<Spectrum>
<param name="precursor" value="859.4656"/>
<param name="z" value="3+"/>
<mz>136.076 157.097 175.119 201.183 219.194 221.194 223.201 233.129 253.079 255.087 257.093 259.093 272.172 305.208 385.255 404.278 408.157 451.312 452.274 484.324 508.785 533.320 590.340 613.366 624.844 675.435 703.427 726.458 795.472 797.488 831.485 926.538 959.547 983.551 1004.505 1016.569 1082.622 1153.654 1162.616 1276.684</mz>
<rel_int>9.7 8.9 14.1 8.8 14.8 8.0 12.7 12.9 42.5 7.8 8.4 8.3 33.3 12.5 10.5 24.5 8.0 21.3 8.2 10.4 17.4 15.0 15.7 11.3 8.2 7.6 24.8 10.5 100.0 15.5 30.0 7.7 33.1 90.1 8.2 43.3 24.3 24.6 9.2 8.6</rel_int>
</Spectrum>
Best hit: [iTRAQ8plex]-VQ[Deamidated]GIQQGPYM[Oxidation]AVGEALEVIPR - 0.98
PTMs: an iTRAQ 8-plex tag on the N-terminus, deamidation on Q2 and oxidation on M10 | Chemical formula: C107[13C]7H186N29[15N]O35S | Theoretical neutral mass: 2575.3623 Da | Intensity explained: 61% | Backbone bonds with an ion: 19 of 20 | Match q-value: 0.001 | Organism: Phaeodactylum tricornutum | Stretches of unproven order: P8-Y9
Annotated peaks: imm. Y at 136.076, int(VG) at 157.097, y1 at 175.119, y2 at 272.172, y3 at 385.255, b1 at 404.278, int(PYM[Oxidation]) at 408.157, y4 at 484.324, b2 at 533.320, b3 at 590.340, y5 at 613.366, a4 at 675.435, b4 at 703.427, y6 at 726.458, y7 at 797.488, b5 at 831.485, y8 at 926.538, b6 at 959.547, y9 at 983.551, b7 at 1016.569, y10 at 1082.622, y11 at 1153.654, b9 at 1276.684

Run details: Sample from Phaeodactylum tricornutum. Recorded for this sample: material: cells. Enzyme: trypsin. Spectra were acquired on LTQ Orbitrap Velos.